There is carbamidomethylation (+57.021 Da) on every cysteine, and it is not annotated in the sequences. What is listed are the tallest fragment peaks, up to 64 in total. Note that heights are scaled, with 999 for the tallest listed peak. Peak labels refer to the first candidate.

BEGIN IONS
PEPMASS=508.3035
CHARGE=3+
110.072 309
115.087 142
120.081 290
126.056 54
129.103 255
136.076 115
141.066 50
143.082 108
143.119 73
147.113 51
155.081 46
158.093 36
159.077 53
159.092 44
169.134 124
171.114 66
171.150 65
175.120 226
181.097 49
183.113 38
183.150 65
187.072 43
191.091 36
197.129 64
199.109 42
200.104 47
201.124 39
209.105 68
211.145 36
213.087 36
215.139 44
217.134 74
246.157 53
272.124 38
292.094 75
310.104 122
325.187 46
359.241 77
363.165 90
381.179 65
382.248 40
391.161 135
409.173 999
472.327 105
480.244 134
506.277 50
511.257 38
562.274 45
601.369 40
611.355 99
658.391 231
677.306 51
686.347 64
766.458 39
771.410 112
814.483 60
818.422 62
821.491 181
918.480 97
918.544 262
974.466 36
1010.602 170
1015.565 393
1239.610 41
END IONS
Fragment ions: [(175.120, "y1+ +R"), (246.157, "y2+ +A"), (359.241, "y3+ +L"), (472.327, "y4+ +L"), (601.369, "y5+ +E"), (658.391, "y6+ +G"), (814.483, "y8+ +GV"), (1010.602, "y10+ +PV"), (143.082, "b2+ +AA"), (272.124, "b3+ +E"), (158.093, "y1-NH3+"), (115.087, "a2+")]
Proposed peptides:
1. AAEIKPVGVGELLAR 99%
Formula: C68H119N19O20
Intensity explained: 19%
Bonds covered: 10 of 14
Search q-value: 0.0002
Protein match: Exodeoxyribonuclease 7 large subunit (xseA, A0ABY3Z492)
Precursor neutral mass: 1521.889 Da

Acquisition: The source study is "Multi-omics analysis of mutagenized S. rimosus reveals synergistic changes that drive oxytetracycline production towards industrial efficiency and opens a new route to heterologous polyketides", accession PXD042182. The biological source of the sample is Streptomyces rimosus subsp. rimosus. The sample: material: cells. The peptides come from proteins digested with trypsin. For these measurements the instrument was Q Exactive HF. Fragment peaks have been charge-reduced to 1+ wherever their charge could be determined.